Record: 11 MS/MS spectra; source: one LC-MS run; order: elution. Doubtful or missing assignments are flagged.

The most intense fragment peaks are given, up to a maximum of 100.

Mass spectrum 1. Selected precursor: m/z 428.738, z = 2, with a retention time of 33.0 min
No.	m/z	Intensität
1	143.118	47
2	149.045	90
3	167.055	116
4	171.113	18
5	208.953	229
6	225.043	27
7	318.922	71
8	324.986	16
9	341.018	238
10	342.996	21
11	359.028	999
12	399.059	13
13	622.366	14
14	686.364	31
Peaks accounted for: 143.118 is a2+; 171.113 is b2+; 622.366 is y6-CH4SO+; 686.364 is y6+
First choice: AVM(+15.99)ALAHK, tentative, 60%
Neutral mass: 855.461 Da

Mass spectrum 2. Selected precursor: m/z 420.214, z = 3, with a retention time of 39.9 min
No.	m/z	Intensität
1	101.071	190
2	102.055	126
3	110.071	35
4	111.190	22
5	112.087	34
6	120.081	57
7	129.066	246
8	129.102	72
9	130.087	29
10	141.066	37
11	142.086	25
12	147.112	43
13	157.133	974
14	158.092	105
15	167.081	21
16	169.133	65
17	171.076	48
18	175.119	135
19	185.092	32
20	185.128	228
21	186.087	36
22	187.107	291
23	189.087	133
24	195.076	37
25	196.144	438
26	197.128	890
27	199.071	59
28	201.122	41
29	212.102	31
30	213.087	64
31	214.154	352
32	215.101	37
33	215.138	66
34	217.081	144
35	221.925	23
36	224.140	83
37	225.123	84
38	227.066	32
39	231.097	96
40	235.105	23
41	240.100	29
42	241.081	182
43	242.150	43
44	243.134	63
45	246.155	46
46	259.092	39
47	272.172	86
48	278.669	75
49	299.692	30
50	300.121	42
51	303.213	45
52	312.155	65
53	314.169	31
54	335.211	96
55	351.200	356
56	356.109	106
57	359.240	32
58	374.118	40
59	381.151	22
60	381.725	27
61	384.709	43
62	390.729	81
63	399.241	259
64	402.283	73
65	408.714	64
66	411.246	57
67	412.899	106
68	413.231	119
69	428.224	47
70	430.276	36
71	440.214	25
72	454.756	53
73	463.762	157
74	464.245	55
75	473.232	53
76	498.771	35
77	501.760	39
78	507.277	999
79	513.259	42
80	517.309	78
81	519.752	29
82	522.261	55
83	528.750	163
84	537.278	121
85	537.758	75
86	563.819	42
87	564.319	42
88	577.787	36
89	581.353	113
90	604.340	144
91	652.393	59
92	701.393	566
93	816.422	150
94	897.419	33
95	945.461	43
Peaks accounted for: 102.055 is immonium E; 112.087 is immonium R-NH3; 157.133 is a2+; 158.092 is y1-NH3+; 175.119 is y1+; 185.128 is b2+; 300.121 is internal DPS; 303.213 is y2+; 314.169 is b3+; 351.200 is y6++; 356.109 is internal EED-H2O; 374.118 is internal EED; 402.283 is y3+; 408.714 is y7++; 473.232 is y8++; 517.309 is y4+; 528.750 is y9-H2O++; 537.758 is y9++; 604.340 is y5+; 701.393 is y6+; 816.422 is y7+; 945.461 is y8+
First choice: ALEEDPSDVKR, firm, 99%
Neutral mass: 1257.620 Da

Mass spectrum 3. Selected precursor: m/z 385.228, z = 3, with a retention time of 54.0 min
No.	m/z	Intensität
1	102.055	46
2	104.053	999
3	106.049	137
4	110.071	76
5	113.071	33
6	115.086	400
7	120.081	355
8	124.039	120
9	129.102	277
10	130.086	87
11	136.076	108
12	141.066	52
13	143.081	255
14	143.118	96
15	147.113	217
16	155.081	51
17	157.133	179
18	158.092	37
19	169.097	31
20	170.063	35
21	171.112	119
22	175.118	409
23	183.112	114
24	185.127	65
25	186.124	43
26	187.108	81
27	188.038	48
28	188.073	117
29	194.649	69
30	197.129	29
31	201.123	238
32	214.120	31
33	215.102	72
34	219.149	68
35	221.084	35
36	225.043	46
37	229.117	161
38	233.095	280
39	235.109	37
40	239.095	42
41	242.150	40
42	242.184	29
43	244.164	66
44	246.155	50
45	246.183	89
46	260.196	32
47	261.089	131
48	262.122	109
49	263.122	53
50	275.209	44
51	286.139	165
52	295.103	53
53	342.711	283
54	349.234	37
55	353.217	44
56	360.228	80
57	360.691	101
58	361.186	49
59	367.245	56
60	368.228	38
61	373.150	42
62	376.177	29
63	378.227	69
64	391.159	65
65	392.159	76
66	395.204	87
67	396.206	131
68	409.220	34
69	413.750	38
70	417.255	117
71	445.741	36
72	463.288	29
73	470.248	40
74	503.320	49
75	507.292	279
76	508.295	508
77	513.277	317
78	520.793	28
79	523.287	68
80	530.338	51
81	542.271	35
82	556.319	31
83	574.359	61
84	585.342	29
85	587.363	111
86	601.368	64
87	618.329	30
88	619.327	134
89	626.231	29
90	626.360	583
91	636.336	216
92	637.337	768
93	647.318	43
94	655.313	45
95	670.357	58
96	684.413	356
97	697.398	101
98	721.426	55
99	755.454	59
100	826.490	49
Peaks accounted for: 129.102 is y1-H2O+; 130.086 is y1-NH3+; 147.113 is y1+; 201.123 is a2+; 229.117 is b2+; 342.711 is y7++; 378.227 is y8++; 413.750 is y9++; 417.255 is y4+; 463.288 is y10++; 520.793 is y11++; 530.338 is y5+; 587.363 is y6+; 684.413 is y7+; 755.454 is y8+; 826.490 is y9+
First choice: LDVAAPGIGGRK, firm, 98%
Neutral mass: 1152.662 Da

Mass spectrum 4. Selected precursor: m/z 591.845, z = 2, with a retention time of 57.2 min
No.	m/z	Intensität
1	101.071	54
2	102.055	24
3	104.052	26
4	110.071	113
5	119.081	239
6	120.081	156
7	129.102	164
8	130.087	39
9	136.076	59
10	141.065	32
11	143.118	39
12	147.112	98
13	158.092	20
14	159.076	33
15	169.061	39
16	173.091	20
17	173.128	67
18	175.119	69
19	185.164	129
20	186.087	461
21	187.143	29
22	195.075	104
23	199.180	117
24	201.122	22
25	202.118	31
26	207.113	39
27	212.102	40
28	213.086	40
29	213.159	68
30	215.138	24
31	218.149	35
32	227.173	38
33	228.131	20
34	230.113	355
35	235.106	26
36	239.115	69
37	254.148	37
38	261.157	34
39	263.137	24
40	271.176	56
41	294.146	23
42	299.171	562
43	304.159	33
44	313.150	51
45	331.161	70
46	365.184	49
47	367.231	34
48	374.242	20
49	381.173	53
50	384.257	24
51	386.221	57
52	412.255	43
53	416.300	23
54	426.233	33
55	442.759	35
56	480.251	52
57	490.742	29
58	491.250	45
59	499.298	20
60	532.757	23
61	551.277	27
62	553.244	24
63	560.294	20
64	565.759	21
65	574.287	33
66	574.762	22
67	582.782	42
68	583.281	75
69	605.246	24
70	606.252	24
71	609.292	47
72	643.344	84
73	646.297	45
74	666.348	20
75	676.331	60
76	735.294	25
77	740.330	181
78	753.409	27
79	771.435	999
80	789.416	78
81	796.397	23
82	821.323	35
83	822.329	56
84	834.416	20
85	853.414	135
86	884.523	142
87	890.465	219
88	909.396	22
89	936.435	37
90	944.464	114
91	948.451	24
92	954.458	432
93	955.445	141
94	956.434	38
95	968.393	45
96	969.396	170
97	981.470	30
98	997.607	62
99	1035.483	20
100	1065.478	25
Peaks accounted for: 102.055 is immonium E; 129.102 is y1-H2O+; 130.087 is y1-NH3+; 147.112 is y1+; 158.092 is a2+; 169.061 is b2-NH3+; 186.087 is b2+; 271.176 is a3+; 299.171 is b3+; 384.257 is a4+; 386.221 is y6++; 412.255 is b4+; 416.300 is y3+; 442.759 is y7++; 771.435 is y6+; 884.523 is y7+; 997.607 is y8+
First choice: ANLLPEEIRK, good, 90% or ANILPEEIRK, speculative, 5%
Neutral mass: 1181.675 Da
Probable co-eluting peptide: TQTLMEVSM(+15.99)K (2+), giving 230.113 is b2+; 294.146 is y2+; 331.161 is b3+; 480.251 is y4+; 609.292 is y5+; 740.330 is y6+; 853.414 is y7+; 954.458 is y8+

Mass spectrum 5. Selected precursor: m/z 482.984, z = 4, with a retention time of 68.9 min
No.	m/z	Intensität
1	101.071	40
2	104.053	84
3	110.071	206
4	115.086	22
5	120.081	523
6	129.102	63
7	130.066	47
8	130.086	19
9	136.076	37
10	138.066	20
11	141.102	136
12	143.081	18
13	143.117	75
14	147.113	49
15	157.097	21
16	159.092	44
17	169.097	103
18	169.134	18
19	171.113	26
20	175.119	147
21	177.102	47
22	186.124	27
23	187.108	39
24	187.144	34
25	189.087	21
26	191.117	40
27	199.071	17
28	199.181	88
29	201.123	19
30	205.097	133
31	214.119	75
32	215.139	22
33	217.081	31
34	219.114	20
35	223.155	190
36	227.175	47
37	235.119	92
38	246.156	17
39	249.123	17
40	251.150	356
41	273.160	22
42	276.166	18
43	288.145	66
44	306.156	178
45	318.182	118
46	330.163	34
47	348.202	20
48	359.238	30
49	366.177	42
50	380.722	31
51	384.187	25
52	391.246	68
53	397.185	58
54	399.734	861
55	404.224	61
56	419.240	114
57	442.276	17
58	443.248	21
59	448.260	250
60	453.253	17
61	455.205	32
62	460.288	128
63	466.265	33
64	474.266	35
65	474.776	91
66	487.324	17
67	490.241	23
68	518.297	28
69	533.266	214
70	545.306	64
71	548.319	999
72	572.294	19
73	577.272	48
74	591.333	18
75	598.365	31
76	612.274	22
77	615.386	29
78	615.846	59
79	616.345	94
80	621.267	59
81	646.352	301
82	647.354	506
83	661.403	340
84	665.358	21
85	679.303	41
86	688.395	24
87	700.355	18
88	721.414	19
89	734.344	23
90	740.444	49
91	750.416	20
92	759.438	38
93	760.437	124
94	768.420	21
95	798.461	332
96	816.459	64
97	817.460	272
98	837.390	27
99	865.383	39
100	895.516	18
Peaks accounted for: 104.053 is immonium M; 110.071 is immonium H; 136.076 is immonium Y; 175.119 is y1+; 246.156 is y2+; 306.156 is b6++; 359.238 is y3+; 442.276 is y4-H2O+; 455.205 is b4+; 460.288 is y4+; 591.333 is y5+; 612.274 is b11-H2O++; 621.267 is b11++
First choice: HM(+15.99)GLVGDHYTNPMTLAR, good, 90%
Neutral mass: 1927.907 Da
Probable co-eluting peptide: FGILEQTR (2+), giving 205.097 is b2+; 276.166 is y2+; 318.182 is b3+; 404.224 is y3+; 533.266 is y4+; 646.352 is y5+; 759.438 is y6+; 816.459 is y7+

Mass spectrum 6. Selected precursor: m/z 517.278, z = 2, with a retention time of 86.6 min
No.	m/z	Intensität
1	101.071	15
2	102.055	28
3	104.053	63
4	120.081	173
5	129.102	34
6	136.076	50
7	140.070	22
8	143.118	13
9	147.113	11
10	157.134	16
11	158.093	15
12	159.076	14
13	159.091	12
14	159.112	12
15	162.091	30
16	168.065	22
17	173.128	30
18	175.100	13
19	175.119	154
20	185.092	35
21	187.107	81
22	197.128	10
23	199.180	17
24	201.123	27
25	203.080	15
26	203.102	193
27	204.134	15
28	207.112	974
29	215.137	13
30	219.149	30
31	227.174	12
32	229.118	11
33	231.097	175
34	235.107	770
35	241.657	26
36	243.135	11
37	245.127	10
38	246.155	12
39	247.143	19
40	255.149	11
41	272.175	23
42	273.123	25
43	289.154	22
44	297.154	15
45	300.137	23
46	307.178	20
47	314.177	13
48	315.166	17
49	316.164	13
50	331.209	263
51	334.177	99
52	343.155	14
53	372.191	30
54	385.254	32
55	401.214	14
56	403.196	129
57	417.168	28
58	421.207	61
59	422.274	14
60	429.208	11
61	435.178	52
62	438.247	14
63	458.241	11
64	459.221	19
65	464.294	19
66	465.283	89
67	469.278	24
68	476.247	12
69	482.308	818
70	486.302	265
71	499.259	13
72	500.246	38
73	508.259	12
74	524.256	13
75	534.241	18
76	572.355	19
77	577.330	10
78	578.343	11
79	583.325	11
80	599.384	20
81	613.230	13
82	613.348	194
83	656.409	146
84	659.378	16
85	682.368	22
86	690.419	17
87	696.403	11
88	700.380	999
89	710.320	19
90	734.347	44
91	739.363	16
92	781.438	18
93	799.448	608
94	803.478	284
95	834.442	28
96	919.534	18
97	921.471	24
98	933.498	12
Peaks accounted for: 104.053 is immonium M; 120.081 is immonium F; 158.093 is y1-NH3+; 159.112 is internal VS-CO; 175.119 is y1+; 187.107 is internal VS; 207.112 is a2+; 219.149 is internal FV-CO; 235.107 is b2+; 241.657 is y4++; 247.143 is internal FV; 307.178 is y5++; 316.164 is b3-H2O+; 334.177 is b3+; 385.254 is y3+; 403.196 is b4-H2O+; 421.207 is b4+; 464.294 is y4-H2O+; 465.283 is y4-NH3+; 482.308 is y4+; 534.241 is b5-H2O+; 613.348 is y5+; 682.368 is y6-H2O+; 700.380 is y6+; 781.438 is y7-H2O+; 799.448 is y7+
First choice: SFVSMPPLR, firm, 99%
Neutral mass: 1032.541 Da

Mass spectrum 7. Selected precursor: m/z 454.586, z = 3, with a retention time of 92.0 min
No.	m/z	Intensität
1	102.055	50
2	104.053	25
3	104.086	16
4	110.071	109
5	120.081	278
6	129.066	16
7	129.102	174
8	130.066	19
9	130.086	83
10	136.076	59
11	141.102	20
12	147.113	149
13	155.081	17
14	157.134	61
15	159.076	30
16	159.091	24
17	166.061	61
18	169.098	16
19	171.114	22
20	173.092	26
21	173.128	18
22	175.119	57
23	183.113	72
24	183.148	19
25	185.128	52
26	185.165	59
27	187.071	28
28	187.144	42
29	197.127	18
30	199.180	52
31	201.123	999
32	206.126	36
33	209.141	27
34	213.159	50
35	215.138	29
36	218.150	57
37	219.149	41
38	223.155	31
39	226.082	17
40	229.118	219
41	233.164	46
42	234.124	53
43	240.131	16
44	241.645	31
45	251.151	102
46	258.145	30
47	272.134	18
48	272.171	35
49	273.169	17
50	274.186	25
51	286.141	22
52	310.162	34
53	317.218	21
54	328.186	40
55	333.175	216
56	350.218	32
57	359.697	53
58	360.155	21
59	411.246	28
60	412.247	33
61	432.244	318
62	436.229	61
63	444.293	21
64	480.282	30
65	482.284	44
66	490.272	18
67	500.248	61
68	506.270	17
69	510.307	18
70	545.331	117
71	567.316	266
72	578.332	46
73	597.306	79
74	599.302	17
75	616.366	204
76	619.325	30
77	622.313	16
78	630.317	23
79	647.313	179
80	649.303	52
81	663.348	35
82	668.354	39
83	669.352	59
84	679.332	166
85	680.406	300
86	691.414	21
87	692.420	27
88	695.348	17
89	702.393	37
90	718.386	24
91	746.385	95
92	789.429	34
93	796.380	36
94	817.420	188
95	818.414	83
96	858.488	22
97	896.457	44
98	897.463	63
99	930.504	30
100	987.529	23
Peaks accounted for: 102.055 is immonium E; 120.081 is immonium F; 129.102 is y1-H2O+; 130.066 is y2-NH3++; 130.086 is y1-NH3+; 147.113 is y1+; 157.134 is internal AI-CO; 159.076 is internal GE-CO; 171.114 is internal VA; 185.128 is internal AI; 185.165 is internal IV-CO; 187.071 is internal GE; 201.123 is a2+; 213.159 is internal IV; 229.118 is b2+; 258.145 is y2-H2O+; 272.134 is internal DR; 273.169 is y5++; 286.141 is internal VGE; 333.175 is y3+; 432.244 is y4+; 500.248 is b4+; 545.331 is y5+; 567.316 is y10++; 616.366 is y6+; 647.313 is b5+; 718.386 is a6+; 746.385 is b6+; 789.429 is a7+; 817.420 is b7+; 930.504 is b8+
First choice: DLDRFVAIVGEK, firm, 99%
Neutral mass: 1360.736 Da

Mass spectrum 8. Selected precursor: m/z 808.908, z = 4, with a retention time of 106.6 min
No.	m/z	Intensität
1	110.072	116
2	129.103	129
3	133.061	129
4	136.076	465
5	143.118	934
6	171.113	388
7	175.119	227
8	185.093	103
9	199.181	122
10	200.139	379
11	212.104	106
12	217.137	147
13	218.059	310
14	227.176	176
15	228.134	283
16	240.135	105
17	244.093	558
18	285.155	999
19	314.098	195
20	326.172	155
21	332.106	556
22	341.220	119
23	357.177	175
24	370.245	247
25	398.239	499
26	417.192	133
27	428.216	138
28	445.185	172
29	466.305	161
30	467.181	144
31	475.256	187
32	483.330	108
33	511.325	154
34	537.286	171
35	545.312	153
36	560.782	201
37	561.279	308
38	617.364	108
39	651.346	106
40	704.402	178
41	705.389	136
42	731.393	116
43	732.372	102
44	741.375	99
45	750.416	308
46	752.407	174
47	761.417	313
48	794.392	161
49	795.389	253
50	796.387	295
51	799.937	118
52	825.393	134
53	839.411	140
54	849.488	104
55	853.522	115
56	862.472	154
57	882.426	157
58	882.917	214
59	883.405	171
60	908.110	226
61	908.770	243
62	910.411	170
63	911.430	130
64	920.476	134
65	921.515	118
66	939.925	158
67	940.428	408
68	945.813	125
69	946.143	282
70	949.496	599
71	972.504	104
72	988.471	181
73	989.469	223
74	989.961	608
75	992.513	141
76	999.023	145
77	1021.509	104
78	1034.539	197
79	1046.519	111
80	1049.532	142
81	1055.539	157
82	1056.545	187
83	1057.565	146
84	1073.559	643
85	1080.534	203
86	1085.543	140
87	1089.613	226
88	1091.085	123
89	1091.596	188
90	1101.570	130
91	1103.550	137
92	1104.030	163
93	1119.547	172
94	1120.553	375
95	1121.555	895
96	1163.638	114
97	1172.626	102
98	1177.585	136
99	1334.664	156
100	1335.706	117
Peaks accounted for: 110.072 is immonium H; 143.118 is a2+; 171.113 is b2+; 175.119 is y1+; 285.155 is b3+; 341.220 is internal INL; 370.245 is y3-NH3+; 398.239 is b4+; 483.330 is a5+; 511.325 is b5+; 537.286 is y10++; 617.364 is y5+; 704.402 is y6+; 732.372 is y14-H2O++; 741.375 is y14++; 750.416 is b8-H2O+; 761.417 is y7+; 862.472 is y8+; 908.110 is y26+++; 945.813 is y27+++; 946.143 is y27+++ isotope; 992.513 is b10+; 1021.509 is y29+++; 1055.539 is y10-H2O+; 1056.545 is y10-NH3+; 1073.559 is y10+; 1080.534 is b21++; 1120.553 is b22-NH3++; 1172.626 is y11+; 1177.585 is b23-NH3++
First choice: GINLLGAESHTDVTMVLGHDVPNTGSTEVIR, good, 90%
Neutral mass: 3231.603 Da

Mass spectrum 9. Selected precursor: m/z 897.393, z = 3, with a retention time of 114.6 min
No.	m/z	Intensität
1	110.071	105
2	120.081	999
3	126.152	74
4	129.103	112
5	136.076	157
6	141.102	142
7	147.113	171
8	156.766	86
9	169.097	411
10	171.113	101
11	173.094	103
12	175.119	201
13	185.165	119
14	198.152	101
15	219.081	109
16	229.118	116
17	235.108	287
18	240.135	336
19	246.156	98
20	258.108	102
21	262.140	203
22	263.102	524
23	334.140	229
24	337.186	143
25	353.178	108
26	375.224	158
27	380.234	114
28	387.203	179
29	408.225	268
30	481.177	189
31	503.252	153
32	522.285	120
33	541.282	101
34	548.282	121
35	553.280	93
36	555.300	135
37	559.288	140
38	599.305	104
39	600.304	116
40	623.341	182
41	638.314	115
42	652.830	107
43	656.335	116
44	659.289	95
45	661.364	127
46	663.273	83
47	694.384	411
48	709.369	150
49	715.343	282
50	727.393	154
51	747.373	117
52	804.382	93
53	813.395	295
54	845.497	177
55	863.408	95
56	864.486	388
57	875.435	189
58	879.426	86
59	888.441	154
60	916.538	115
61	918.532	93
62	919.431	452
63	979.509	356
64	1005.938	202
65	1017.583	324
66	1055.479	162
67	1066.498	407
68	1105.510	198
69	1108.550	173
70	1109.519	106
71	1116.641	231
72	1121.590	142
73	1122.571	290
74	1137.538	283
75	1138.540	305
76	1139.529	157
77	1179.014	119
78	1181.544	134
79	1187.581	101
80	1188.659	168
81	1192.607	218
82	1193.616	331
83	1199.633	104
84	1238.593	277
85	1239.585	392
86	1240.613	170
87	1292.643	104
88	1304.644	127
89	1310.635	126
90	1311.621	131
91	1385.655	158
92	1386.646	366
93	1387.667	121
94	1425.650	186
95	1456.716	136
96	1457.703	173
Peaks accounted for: 110.071 is immonium H; 120.081 is immonium F; 129.103 is y1-H2O+; 147.113 is y1+; 235.108 is a2+; 262.140 is y2+; 263.102 is b2+; 334.140 is b3+; 375.224 is y3+; 481.177 is b4+; 522.285 is y4+; 623.341 is y5+; 663.273 is b6-H2O+; 694.384 is y6+; 864.486 is y8+; 979.509 is y9+; 1105.510 is y20++; 1108.550 is y10+; 1179.014 is y21++; 1310.635 is y12+; 1425.650 is y13+
First choice: FDAM(+15.99)TVGNHEFDDSEDGLATFLDK, firm, 99%
Neutral mass: 2689.157 Da

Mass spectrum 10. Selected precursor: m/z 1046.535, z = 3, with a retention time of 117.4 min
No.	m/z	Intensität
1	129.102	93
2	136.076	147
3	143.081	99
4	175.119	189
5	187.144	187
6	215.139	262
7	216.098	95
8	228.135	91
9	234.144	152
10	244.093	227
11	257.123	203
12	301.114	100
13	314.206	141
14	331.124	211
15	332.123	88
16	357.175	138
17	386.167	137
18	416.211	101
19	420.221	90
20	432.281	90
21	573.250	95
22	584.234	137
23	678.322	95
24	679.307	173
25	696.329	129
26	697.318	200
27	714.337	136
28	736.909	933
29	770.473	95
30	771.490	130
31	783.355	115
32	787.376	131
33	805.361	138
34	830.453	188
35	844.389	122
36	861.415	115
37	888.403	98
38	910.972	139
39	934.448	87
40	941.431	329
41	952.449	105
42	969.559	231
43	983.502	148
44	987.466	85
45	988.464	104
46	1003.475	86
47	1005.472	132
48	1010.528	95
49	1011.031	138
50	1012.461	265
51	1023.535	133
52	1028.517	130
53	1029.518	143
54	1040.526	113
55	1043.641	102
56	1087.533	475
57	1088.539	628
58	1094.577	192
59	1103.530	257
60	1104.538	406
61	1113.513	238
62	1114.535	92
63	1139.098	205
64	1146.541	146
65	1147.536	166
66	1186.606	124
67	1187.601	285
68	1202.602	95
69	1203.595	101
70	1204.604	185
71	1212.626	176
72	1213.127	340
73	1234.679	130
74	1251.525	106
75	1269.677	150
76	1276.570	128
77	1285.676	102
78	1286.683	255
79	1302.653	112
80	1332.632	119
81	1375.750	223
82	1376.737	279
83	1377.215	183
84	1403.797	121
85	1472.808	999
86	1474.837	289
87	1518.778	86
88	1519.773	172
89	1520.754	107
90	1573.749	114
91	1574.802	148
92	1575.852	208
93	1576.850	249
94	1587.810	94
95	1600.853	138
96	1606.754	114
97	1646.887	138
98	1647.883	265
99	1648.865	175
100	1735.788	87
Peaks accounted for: 129.102 is y1-H2O+; 136.076 is immonium Y; 143.081 is b2+; 216.098 is internal GGT; 234.144 is y2+; 244.093 is internal EGG; 257.123 is b3+; 301.114 is internal NEG; 386.167 is b4+; 432.281 is y4+; 584.234 is b7-NH3+; 696.329 is b8-H2O+; 697.318 is b8-NH3+; 714.337 is b8+; 736.909 is y14++; 844.389 is b9-NH3+; 861.415 is b9+; 910.972 is y18++; 987.466 is b11-H2O+; 988.464 is b11-H2O+ isotope; 1005.472 is b11+; 1010.528 is y20++; 1011.031 is y20++ isotope; 1023.535 is y9+; 1040.526 is parent-H2O+++; 1094.577 is y10+; 1139.098 is y23++; 1212.626 is y24++; 1213.127 is y24++ isotope; 1375.750 is y13+; 1376.737 is y28++; 1472.808 is y14+; 1600.853 is y16+
First choice: AANEGGTLFGSLAQGYGAPPAIANAYKDVVSK, good, 90%
Neutral mass: 3136.583 Da

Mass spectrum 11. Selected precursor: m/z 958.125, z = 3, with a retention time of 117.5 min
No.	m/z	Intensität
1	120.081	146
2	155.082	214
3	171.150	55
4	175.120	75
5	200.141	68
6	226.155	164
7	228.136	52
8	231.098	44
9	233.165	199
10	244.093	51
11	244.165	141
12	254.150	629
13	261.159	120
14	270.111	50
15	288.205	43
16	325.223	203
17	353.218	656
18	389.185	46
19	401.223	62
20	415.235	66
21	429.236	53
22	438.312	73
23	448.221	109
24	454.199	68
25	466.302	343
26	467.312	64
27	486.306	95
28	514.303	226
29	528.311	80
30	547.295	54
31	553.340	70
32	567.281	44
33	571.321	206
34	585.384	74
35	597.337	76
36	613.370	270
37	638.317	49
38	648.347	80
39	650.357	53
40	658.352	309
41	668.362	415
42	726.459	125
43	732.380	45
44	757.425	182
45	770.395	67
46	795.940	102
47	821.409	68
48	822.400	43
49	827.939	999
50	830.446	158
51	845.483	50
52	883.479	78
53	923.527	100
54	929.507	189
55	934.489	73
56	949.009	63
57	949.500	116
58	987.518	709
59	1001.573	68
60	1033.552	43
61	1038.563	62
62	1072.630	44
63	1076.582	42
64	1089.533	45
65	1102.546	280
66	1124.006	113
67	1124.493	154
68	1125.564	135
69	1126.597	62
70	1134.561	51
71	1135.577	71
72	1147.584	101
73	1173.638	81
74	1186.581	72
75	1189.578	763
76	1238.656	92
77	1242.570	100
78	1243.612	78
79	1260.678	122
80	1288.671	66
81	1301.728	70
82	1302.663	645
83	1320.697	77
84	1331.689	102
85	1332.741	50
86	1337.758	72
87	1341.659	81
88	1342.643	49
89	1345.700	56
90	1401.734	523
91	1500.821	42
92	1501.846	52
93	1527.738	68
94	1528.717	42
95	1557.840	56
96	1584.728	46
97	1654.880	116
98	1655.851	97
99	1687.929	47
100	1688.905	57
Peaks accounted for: 120.081 is immonium F; 175.120 is y1+; 288.205 is y2+; 571.321 is y5+; 658.352 is y6+; 757.425 is y7+; 770.395 is b8+; 883.479 is b9+; 929.507 is y9+; 1076.582 is y10+; 1189.578 is y22++; 1242.570 is b12+; 1288.671 is y12+; 1341.659 is b13+; 1345.700 is y13+; 1584.728 is b16+
First choice: APAPASFQIEDDVGEGPDFTAVSPGELR, good, 90%
Neutral mass: 2871.353 Da
Probable co-eluting peptide: FLPGVVISDPELTVGM(+15.99)PK (2+), giving 244.165 is y2+; 415.235 is b4+; 514.303 is b5+; 547.295 is y5+; 648.347 is y6+; 726.459 is b7+; 1102.546 is y10+; 1302.663 is y12+; 1401.734 is y13+; 1557.840 is y15+; 1654.880 is y16+

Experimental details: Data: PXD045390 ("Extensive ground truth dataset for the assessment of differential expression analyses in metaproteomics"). Digestion protease: trypsin. Spectra from Orbitrap Exploris 480, fragmentation method HCD.